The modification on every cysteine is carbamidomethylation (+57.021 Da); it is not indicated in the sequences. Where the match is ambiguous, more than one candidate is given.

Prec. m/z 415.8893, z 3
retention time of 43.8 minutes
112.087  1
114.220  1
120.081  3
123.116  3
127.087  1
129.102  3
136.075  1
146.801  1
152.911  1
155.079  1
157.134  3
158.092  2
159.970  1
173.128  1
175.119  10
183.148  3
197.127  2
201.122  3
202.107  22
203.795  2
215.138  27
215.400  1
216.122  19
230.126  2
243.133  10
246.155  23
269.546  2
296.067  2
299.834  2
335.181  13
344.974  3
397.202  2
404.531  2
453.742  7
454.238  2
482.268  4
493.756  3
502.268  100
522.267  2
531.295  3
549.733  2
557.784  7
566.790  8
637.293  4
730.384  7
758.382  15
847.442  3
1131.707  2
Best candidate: LEPIRDFEAR
Estimated confidence: 99%
Not ruled out: none found
PTMs: none | Mass error: -4.2 ppm | Bond coverage: 8 of 9 | Source protein: Tripartite motif-containing protein 29 (TRIM29, Q14134) | Protein's organism: Homo sapiens | Order not shown by the fragments: F7-E8
Fragment annotation: immonium R-NH3 at 112.087, immonium F at 120.081, y1-NH3 at 158.092, y1 at 175.119, a2 at 215.138, b2 at 243.133, y2 at 246.155, y8³⁺ at 335.181, y6²⁺ at 397.202, y7²⁺ at 453.742, int PIRD at 482.268, y8-NH3²⁺ at 493.756, y8²⁺ at 502.268, y4 at 522.267, y9-H2O²⁺ at 557.784, y9²⁺ at 566.790, y5 at 637.293, int PIRDFE at 758.382

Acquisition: Organism(s): Homo sapiens. Ion dissociation was performed by HCD.